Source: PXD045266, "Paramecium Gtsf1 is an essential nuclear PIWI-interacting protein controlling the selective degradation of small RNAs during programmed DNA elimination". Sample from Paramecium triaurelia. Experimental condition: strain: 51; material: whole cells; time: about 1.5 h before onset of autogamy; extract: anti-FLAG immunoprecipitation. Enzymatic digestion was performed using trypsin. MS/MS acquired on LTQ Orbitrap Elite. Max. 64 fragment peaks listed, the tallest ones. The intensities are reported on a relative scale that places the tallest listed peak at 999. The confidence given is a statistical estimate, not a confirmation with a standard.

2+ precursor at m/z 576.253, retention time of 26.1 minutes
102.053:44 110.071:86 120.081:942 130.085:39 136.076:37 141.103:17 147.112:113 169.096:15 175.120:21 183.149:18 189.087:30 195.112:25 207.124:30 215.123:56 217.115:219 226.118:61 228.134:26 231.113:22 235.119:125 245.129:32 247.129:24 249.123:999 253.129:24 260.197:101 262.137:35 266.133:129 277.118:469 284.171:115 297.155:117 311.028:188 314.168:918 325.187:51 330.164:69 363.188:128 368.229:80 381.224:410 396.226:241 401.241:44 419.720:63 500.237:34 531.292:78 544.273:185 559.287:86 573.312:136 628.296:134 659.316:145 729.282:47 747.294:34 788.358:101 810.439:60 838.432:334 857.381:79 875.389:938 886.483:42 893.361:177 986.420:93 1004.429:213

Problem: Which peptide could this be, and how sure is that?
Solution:
1. FESEDYPHK (confidence 99%)

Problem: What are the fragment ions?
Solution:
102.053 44 Imm-E
110.071 86 Imm-H
120.081 942 Imm-F
130.085 39 y1-NH3
136.076 37 Imm-Y
141.103 17 unknown
147.112 113 y1
169.096 15 unknown
175.120 21 unknown
183.149 18 unknown
189.087 30 unknown
195.112 25 unknown
207.124 30 int PH-CO
215.123 56 unknown
217.115 219 unknown
226.118 61 unknown
228.134 26 unknown
231.113 22 unknown
235.119 125 int PH
245.129 32 unknown
247.129 24 unknown
249.123 999 a2
253.129 24 unknown
260.197 101 unknown
262.137 35 unknown
266.133 129 unknown
277.118 469 b2
284.171 115 y2
297.155 117 unknown
311.028 188 unknown
314.168 918 unknown
325.187 51 unknown
330.164 69 y5²⁺
363.188 128 unknown
368.229 80 unknown
381.224 410 y3
396.226 241 unknown
401.241 44 unknown
419.720 63 unknown
500.237 34 unknown
531.292 78 unknown
544.273 185 unknown
559.287 86 unknown
573.312 136 unknown
628.296 134 unknown
659.316 145 y5
729.282 47 unknown
747.294 34 unknown
788.358 101 y6
810.439 60 unknown
838.432 334 unknown
857.381 79 y7-H2O
875.389 938 y7
886.483 42 unknown
893.361 177 unknown
986.420 93 y8-H2O
1004.429 213 y8

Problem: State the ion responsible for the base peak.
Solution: Assignment for m/z 249.123: a2, i.e. the first 2 residues (FE), charge 1+, minus CO.

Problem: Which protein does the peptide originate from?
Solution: 60S ribosomal protein L32 (POCTA_138.1.T0150154, A0A8S1SQ99, Paramecium octaurelia), residues 22 to 30; the same sequence is also encoded elsewhere (other genes: 11).

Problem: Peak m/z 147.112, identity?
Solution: The peak at m/z 147.112 is the ion y1, which here means the last residue (K), charge 1+.